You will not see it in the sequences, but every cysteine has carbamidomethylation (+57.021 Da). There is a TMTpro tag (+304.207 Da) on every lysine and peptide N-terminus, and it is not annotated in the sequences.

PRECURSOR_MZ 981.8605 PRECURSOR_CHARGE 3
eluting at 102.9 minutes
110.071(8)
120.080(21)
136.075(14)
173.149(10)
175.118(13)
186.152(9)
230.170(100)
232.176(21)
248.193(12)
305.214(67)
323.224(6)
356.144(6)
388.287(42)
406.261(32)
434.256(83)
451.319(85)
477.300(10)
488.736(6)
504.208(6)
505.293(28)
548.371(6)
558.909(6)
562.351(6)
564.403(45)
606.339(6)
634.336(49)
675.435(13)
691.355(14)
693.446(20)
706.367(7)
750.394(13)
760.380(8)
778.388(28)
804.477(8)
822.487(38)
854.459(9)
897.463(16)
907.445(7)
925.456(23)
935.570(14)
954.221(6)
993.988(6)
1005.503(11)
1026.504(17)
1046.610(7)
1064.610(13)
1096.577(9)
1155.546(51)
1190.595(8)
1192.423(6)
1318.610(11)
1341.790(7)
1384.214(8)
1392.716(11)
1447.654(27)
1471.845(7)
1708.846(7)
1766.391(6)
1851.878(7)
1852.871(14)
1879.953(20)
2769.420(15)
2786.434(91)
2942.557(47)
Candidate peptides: {"EAEGSFTEYEKEIEELK": 0.99}
Mods: only the fixed ones
Mass error: +0.5 ppm
Explained intensity: 61%
Bond coverage: 16 of 16
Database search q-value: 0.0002
Protein: Nuclear autoantigenic sperm protein (Nasp, Q99MD9)
Protein positions: 613-629
Protein's organism: Mus musculus
Order not shown by the fragments: none
Peaks accounted for: [(120.080, "imm. F"), (136.075, "imm. Y"), (305.214, "intact tag"), (406.261, "a1+"), (434.256, "b1+"), (451.319, "y1+"), (477.300, "a2+"), (505.293, "b2+"), (562.351, "int. EK"), (564.403, "y2+"), (606.339, "a3+"), (634.336, "b3+"), (675.435, "y3-H2O+"), (691.355, "b4+"), (693.446, "y3+"), (750.394, "a5+"), (760.380, "b5-H2O+"), (778.388, "b5+"), (804.477, "y4-H2O+"), (822.487, "y4+"), (854.459, "int. EYEK"), (897.463, "a6+"), (907.445, "b6-H2O+"), (925.456, "b6+"), (935.570, "y5+"), (1026.504, "b7+"), (1046.610, "y6-H2O+"), (1064.610, "y6+"), (1155.546, "b8+"), (1190.595, "b15++"), (1318.610, "b9+"), (1447.654, "b10+"), (1879.953, "b11+")]

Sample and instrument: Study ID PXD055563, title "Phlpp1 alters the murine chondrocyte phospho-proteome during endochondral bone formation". The sample material stems from Mus musculus. Sample conditions: material: chondrocytes; extract: total protein (unenriched); fraction: 03. The digestion used trypsin. Acquisition was done on Orbitrap Fusion Lumos.